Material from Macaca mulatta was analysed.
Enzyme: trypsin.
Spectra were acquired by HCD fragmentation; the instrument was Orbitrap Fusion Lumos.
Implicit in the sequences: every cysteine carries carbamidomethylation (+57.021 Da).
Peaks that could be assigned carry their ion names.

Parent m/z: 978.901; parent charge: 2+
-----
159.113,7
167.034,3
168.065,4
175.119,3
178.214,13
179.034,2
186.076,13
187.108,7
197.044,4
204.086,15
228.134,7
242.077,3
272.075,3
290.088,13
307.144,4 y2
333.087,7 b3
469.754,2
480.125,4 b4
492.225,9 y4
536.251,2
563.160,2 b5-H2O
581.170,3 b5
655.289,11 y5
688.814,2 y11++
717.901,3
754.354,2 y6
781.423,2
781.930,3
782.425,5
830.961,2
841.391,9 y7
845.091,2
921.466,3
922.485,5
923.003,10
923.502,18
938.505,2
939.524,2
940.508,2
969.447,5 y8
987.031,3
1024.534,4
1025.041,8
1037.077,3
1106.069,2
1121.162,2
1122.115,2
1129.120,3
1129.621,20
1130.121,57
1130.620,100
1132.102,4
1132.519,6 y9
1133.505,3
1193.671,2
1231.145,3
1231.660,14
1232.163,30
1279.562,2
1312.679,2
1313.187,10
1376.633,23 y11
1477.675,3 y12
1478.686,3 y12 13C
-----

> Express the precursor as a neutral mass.
With 1.00728 as the proton mass, (m/z − 1.00728) × 2 = 1955.787 Da.

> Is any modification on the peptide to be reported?
Yes, the peptide carries oxidation on M4.

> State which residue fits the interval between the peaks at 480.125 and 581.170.
The step is 101.045; threonine (T) has residue mass 101.048 and matches it.

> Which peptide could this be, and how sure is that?
DCGM[Oxidation]TPFYQSVYGQCK
Assignment confidence: 0.99

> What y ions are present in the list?
y2, y4, y5, y6, y7, y8, y9, y11 and y12.

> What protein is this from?
Fetuin B (FETUB, F6ZZW1), residues 103 to 118; number of other genes with the same peptide: 1.

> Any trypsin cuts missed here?
Count: 0.

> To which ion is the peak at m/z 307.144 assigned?
The peak at m/z 307.144 belongs to y2, i.e. the last 2 residues (CK), charge 1+.